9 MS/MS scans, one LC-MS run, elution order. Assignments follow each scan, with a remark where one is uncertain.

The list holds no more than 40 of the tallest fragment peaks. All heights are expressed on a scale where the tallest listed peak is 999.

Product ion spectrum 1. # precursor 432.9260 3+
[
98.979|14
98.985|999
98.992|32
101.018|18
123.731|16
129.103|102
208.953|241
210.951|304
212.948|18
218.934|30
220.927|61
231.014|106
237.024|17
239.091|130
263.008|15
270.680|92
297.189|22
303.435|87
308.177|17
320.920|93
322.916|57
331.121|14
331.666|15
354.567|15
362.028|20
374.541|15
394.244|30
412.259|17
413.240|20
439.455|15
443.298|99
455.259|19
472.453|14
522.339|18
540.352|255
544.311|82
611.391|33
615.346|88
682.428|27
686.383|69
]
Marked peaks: 443.298 = y4 | 540.352 = y5 | 270.680 = y5^2+ | 611.391 = y6 | 682.428 = y7 | 544.311 = b6 | 615.346 = b7 | 308.177 = b7^2+ | 686.383 = b8 | 129.103 = y1-H2O | 455.259 = b5-H2O | 394.244 = int PPAK
Peptide call: KAATTAAAAPPAKK - 90%
PTMs: none

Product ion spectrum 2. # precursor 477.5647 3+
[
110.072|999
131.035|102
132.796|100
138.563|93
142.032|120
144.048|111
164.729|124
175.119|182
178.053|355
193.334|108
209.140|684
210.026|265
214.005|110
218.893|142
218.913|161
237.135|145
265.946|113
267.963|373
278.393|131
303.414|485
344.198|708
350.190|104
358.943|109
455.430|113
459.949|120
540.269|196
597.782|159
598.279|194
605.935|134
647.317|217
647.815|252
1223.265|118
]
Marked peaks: 175.119 = y1 | 344.198 = y6^2+ | 540.269 = y9^2+ | 597.782 = y10^2+ | 647.317 = y11^2+ | 237.135 = b2 | 209.140 = a2 | 110.072 = immonium H | 598.279 = y10^2+ isotope | 647.815 = y11^2+ isotope
Peptide call: HVDYNDVGARER - 90%
PTMs: none

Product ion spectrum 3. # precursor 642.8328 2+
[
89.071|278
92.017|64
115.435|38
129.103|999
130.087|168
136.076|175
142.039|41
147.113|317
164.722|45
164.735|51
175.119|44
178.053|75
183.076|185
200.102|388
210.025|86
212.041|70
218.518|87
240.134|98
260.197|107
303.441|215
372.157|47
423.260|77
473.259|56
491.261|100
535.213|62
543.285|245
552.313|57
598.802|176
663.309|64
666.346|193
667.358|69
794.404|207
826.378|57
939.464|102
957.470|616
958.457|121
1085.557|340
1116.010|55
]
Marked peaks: 147.113 = y1 | 260.197 = y2 | 423.260 = y3 | 666.346 = y5 | 794.404 = y6 | 957.470 = y7 | 1085.557 = y8 | 543.285 = y8^2+ | 200.102 = b2 | 491.261 = b4 | 129.103 = y1-H2O | 130.087 = y1-NH3 | 939.464 = y7-H2O | 598.802 = y9-NH3^2+ | 183.076 = b2-NH3 | 535.213 = int YQNE | 136.076 = immonium Y
Peptide call: AQKYQNEYIK - 99%
PTMs: none

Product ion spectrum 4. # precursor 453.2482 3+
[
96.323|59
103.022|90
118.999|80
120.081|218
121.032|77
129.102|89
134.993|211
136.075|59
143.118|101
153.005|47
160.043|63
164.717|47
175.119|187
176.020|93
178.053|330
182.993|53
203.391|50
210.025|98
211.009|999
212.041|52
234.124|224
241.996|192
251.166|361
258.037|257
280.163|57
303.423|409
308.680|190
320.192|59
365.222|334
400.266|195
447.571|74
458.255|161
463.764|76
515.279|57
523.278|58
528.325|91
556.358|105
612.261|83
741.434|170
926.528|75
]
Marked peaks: 175.119 = y1 | 400.266 = y3 | 528.325 = y4 | 741.434 = y6 | 926.528 = y8 | 463.764 = y8^2+ | 234.124 = a2 | 447.571 = precursor-NH3^3+ | 120.081 = immonium F
Peptide call: NFGIGQNVQPKR - 90%
PTMs: none

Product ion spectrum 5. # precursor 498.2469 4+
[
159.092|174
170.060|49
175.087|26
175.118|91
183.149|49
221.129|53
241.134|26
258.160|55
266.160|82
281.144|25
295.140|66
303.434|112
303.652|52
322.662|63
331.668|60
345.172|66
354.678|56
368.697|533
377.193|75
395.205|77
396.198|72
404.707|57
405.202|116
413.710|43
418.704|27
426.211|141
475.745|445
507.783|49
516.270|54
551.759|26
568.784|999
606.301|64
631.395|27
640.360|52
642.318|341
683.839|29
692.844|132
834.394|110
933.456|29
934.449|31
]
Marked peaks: 175.118 = y1 | 368.697 = y5^2+ | 426.211 = y6^2+ | 475.745 = y7^2+ | 568.784 = y8^2+ | 642.318 = y9^2+ | 692.844 = y10^2+ | 266.160 = b2 | 395.205 = b3 | 606.301 = b5 | 303.652 = b5^2+ | 834.394 = y6-NH3 | 933.456 = y7-NH3 | 683.839 = y10-H2O^2+ | 377.193 = b3-H2O | 295.140 = b5-NH3^2+ | 345.172 = b6-H2O^2+ | 418.704 = b7-H2O^2+ | 159.092 = immonium W
Peptide call: HKEPNTFWVDNYQRR - 99%
PTMs: none

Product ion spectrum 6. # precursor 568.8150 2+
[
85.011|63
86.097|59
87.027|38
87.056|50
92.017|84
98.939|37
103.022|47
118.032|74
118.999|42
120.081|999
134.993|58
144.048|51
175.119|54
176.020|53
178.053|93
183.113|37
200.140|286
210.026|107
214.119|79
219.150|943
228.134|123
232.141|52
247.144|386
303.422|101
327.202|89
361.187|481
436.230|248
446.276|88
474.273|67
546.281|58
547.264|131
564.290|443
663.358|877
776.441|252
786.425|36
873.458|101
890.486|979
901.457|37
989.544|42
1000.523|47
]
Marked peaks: 175.119 = y1 | 232.141 = y2 | 436.230 = y4 | 564.290 = y5 | 663.358 = y6 | 776.441 = y7 | 890.486 = y8 | 989.544 = y9 | 247.144 = b2 | 361.187 = b3 | 474.273 = b4 | 547.264 = y5-NH3 | 873.458 = y8-NH3 | 219.150 = a2 | 446.276 = a4 | 200.140 = int NI-CO | 214.119 = int VN | 228.134 = int NI | 327.202 = int VNI | 86.097 = immonium L/I | 87.056 = immonium N | 120.081 = immonium F
Peptide call: FVNIVQGFGR - 99%
PTMs: none

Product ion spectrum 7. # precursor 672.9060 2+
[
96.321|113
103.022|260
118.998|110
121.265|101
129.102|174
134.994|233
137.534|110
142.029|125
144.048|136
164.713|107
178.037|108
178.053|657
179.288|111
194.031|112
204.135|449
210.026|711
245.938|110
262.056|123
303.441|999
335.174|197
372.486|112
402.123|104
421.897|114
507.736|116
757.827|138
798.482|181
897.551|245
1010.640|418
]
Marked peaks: 204.135 = y2 | 335.174 = y3 | 798.482 = b8 | 897.551 = b9 | 1010.640 = b10 | 129.102 = y1-H2O
Peptide call: TSLRGLAVVLMGK - 90%
PTMs: none

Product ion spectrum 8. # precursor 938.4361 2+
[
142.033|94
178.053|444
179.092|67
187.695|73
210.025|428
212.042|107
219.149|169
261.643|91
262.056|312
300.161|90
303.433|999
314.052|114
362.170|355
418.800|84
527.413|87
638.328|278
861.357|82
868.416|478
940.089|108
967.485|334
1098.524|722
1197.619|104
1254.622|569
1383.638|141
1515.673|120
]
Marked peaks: 638.328 = y5 | 868.416 = y7 | 967.485 = y8 | 1098.524 = y9 | 1254.622 = y11 | 1383.638 = y12 | 362.170 = b3 | 219.149 = a2
Peptide call: FVDMEGVMVTEAQYTR - 90%
PTMs: none

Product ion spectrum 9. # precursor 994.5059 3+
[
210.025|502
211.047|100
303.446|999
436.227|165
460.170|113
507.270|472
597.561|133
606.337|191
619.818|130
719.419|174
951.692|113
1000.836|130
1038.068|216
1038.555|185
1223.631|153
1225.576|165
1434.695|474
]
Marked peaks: 436.227 = y4 | 507.270 = y5 | 606.337 = y6 | 719.419 = y7 | 1434.695 = y13
Peptide call: ITAFVPRDGSLNYIEENDEVLVAGFGR - 60%

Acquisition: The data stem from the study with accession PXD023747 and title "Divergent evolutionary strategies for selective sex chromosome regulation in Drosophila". The sample was obtained from Drosophila virilis. The study asks how the dosage compensation complex selects X-chromosome binding sites in Drosophila virilis compared with D. melanogaster. FLAG-tagged virilis MSL2 was affinity-purified and its interacting proteins identified by label-free mass spectrometry against FLAG-only control pull-downs, with 4 biological replicates each. Conditions of this sample: treatment: FLAG-only control pull-down; extract: anti-FLAG affinity purification, on-bead tryptic digest. Protease: trypsin. Setup: Q Exactive HF, HCD.